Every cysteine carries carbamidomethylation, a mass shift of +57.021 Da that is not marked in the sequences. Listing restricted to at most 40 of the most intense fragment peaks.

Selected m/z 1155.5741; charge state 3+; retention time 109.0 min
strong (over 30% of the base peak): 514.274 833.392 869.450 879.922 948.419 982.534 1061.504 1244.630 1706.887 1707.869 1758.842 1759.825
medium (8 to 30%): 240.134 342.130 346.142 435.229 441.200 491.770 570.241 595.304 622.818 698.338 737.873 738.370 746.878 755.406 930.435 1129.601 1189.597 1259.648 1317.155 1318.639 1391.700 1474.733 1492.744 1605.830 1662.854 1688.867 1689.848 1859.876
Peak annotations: y4 514.274, y7 833.392, y8 948.419, y9 1061.504, y10 1189.597, y10(2+) 595.304, y11 1318.639, y15 1758.842, y15(2+) 879.922, y16 1859.876, y16(2+) 930.435, b6 755.406, b7 869.450, b7(2+) 435.229, b8 982.534, b8(2+) 491.770, b9 1129.601, b10 1244.630, b10(2+) 622.818, b11 1391.700, b12 1492.744, b12(2+) 746.878, b13 1605.830, b14 1706.887, b12-H2O 1474.733, b12-H2O(2+) 737.873, b14-H2O 1688.867, b14-NH3 1689.848, internal PDE 342.130, internal PDEV 441.200, internal PDEVE 570.241, internal PDEVEK 698.338, b12-H2O(2+) M+1 738.370
Best match: RLEENINIFDFTLTPDEVEKIN(deam)GFDTHTR - 0.99
Mods: deamidation on N22; Formula: C153H234N40O52; Calculated mass: 3463.6896 Da; Intensity explained: 85%; Source protein: 3DE-3beta-reductase (101735876, A0A1B2G267); Order not shown by the fragments: R1-I6, P15-V18, G23-D25, T26-R29

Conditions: Organism of origin: Bombyx mori. Sample details: material: whole animal; time: egg, freshly laid (white); stage: egg. Proteins were proteolysed with trypsin. Acquisition details: instrument Orbitrap Exploris 480, fragmentation HCD.